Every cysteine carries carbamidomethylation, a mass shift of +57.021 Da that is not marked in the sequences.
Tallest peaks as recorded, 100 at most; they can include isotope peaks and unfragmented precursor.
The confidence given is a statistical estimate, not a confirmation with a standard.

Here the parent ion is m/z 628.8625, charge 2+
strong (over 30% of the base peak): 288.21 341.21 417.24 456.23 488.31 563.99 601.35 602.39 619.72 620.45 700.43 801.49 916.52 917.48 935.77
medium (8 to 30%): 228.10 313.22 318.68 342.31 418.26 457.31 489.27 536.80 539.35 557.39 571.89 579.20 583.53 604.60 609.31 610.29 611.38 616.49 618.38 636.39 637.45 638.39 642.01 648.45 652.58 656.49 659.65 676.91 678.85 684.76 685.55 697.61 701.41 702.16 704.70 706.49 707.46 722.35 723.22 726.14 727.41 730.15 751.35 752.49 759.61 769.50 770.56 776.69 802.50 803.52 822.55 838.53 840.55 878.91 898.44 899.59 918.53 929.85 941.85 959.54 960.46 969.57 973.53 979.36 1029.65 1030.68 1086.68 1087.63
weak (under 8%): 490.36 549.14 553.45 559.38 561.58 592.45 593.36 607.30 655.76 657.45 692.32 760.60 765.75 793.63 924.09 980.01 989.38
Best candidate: K(+42.01)GIDTVLAELR
P(correct): 0.99
Precursor mass error: -2.5 ppm
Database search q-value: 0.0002
Neutral mass: 1255.710 Da
Order not shown by the fragments: L10-R11
Interpreted peaks: {"601.35": "y5", "916.52": "y8", "619.72": "p-18^2", "488.31": "y4", "801.49": "y7", "341.21": "b3", "456.23": "b4", "700.43": "y6", "917.48": "y8 iso1", "417.24": "y3", "288.21": "y2", "602.39": "y5 iso1", "1029.65": "y9", "802.50": "y7 iso1", "769.50": "b7", "701.41": "y6 iso1", "638.39": "b6-18", "557.39": "b5", "228.10": "b2", "969.57": "b9", "840.55": "b8", "489.27": "y4 iso1", "1030.68": "y9 iso1", "457.31": "b4 iso1", "1086.68": "y10", "418.26": "y3 iso1", "313.22": "a3", "770.56": "b7 iso1", "1087.63": "y10 iso1"}

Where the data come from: Digestion protease: trypsin. Recorded with CID fragmentation (instrument: LTQ Orbitrap Elite). Fragment tolerance: 0.5 m/z.